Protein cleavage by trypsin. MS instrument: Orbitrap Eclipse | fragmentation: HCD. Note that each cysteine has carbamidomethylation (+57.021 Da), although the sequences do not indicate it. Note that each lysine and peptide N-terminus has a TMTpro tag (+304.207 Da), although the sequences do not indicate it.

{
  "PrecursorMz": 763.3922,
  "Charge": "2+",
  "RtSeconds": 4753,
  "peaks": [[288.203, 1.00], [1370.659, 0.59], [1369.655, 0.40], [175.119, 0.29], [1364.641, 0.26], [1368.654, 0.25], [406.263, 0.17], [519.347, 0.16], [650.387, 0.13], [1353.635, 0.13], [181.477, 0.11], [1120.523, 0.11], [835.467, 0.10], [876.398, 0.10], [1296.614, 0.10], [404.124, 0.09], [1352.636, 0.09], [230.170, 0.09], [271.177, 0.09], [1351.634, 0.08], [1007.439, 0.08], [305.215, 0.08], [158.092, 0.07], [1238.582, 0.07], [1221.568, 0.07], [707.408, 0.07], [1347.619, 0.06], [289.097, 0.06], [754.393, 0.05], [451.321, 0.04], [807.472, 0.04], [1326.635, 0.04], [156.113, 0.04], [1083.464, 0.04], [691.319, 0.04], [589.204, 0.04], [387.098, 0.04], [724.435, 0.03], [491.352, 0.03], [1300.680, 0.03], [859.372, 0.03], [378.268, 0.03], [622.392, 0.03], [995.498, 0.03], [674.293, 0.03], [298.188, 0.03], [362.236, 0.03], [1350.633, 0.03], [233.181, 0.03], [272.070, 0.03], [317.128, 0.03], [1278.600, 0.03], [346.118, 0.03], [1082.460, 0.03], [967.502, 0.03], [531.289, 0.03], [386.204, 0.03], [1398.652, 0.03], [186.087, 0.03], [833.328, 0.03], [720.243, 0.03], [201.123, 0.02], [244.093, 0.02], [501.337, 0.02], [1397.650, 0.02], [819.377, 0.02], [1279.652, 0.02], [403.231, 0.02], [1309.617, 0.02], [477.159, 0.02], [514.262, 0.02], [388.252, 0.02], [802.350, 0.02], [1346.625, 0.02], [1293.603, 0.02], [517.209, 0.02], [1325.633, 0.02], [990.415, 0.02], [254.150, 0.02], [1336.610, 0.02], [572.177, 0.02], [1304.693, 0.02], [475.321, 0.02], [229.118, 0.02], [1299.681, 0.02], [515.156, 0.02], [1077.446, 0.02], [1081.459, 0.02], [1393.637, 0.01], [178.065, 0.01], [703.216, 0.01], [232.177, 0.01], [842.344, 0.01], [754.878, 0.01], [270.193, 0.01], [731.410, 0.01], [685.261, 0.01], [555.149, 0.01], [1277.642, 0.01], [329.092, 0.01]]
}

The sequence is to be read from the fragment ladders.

For the precursor at m/z 763.3922 in charge state 2+, the neutral mass is 1524.770 Da.

For the y series, read from the C-terminus and start from water plus a proton (19.018):
y1 175.119: +156.101 = R
y2 288.203: +113.084 = L/I
y3 403.231: +115.028 = D
y4 531.289: +128.058 = Q
y5 691.319: +160.030 = C(+57.02)
y6 819.377: +128.058 = Q
y7 876.398: +57.021 = G
y8 1007.439: +131.041 = M
y9 1120.523: +113.084 = L/I
Last y -> MH+ (whole peptide): 405.25 = T with the terminal +304.21

From a start of one proton (1.007), the b ions read from the N-terminal end:
b1 406.263: +405.256 = T with the terminal +304.21
b2 519.347: +113.084 = L/I
b3 650.387: +131.040 = M
b4 707.408: +57.021 = G
b5 835.467: +128.059 = Q
b6 995.498: +160.031 = C(+57.02)
b8 1238.582: +243.084 = a gap (could be D + Q, or E + N, or G + W, in either order)
Last b ion to MH+ minus water: 269.18 = a gap (could be L/I + R, in either order)

The matched peptide reads TLMGQCQDLR and has a calculated mass of 1524.771 Da. The masses do not tell L from I, so that choice is not read from the ladders.

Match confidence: confident, 99%
Peak labels:
y1-NH3: 158.092
y1: 175.119
internal GQ: 186.087
internal DL-CO: 201.123
internal DL: 229.118
internal QD: 244.093
y2-H2O: 270.193
y2-NH3: 271.177
y2: 288.203
internal QC: 289.097
tag ion: 305.215
internal MGQ: 317.128
internal GQC: 346.118
a1: 378.268
y3-NH3: 386.204
y3: 403.231
internal CQD: 404.124
b1: 406.263
internal MGQC: 477.159
a2: 491.352
b2-H2O: 501.337
y4-NH3: 514.262
internal CQDL: 517.209
b2: 519.347
y4: 531.289
a3: 622.392
b3: 650.387
y5-NH3: 674.293
y5: 691.319
b4: 707.408
p-H2O 2+: 754.393
p-NH3 2+: 754.878
y6-NH3: 802.350
a5: 807.472
y6: 819.377
b5: 835.467
y7-NH3: 859.372
y7: 876.398
a6: 967.502
y8-NH3: 990.415
b6: 995.498
y8: 1007.439
y9: 1120.523
b8: 1238.582